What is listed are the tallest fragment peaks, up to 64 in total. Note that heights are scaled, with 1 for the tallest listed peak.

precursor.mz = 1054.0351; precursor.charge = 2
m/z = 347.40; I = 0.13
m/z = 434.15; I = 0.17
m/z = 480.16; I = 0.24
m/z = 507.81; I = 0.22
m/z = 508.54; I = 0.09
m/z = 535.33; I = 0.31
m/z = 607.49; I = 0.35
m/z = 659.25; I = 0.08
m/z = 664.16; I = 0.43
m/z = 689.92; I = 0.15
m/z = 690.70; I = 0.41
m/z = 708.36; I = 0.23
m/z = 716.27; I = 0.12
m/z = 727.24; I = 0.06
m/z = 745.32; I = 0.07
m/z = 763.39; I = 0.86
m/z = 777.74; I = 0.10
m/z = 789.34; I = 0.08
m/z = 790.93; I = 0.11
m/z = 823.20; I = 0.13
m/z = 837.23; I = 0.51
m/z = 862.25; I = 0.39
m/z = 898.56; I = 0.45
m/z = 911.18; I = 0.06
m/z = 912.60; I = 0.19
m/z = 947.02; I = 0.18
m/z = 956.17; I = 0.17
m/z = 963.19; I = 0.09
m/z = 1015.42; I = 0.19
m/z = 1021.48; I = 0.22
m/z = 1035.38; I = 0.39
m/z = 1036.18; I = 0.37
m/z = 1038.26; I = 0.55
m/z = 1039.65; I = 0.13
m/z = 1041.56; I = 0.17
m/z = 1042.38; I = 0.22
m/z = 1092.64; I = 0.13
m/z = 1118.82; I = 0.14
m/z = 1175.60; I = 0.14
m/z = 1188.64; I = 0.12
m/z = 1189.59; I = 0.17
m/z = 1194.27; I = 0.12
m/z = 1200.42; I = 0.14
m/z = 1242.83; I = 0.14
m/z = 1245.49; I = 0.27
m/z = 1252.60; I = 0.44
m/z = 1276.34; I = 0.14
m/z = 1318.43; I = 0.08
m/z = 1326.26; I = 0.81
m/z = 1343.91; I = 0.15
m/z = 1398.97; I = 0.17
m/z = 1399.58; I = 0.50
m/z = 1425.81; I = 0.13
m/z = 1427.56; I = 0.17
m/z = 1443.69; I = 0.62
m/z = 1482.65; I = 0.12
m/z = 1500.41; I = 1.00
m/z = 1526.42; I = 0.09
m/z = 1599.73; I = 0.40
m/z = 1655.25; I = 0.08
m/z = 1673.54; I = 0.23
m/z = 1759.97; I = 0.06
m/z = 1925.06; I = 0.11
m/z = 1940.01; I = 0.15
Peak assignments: 347.40 (y3 +SLK), 434.15 (y4 +S), 535.33 (y5 +T), 664.16 (y6 +E), 763.39 (y7 +V), 862.25 (y8 +V), 1092.64 (y10 +ET), 1252.60 (y11 +C(+57.02)), 1399.58 (y12 +F), 1500.41 (y13 +T), 1599.73 (y14 +V), 898.56 (y16^2 +PV), 956.17 (y17^2 +D), 607.49 (b6), 708.36 (b7 +T), 1015.42 (b9 +FC(+57.02)), 1245.49 (b11 +ET), 1443.69 (b13 +VV), 1673.54 (b15 +ET), 745.32 (y7-H2O), 1482.65 (y13-H2O), 947.02 (y17-H2O^2), 837.23 (b8-H2O), 1425.81 (b13-H2O), 480.16 (a5)
Proposed peptides:
1. (+26.02)-VADPVVTFC(+57.02)ETVVETSSLK	0.85
2. something else	0.15
PTMs: an acetaldehyde adduct on the N-terminus and carbamidomethylation on C9; Calculated mass: 2106.0555 Da; Intensity explained: 55%; Bond coverage: 13 of 18; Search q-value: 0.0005; Protein match: 116 kDa U5 small nuclear ribonucleoprotein component (EFTUD2, Q15029); Residues the ladder does not order: V1-A2, P4-V5, E10-T11, S17-K19

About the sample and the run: The sample is from Homo sapiens. Protein cleavage by trypsin. Fragment tolerance: 0.5 m/z.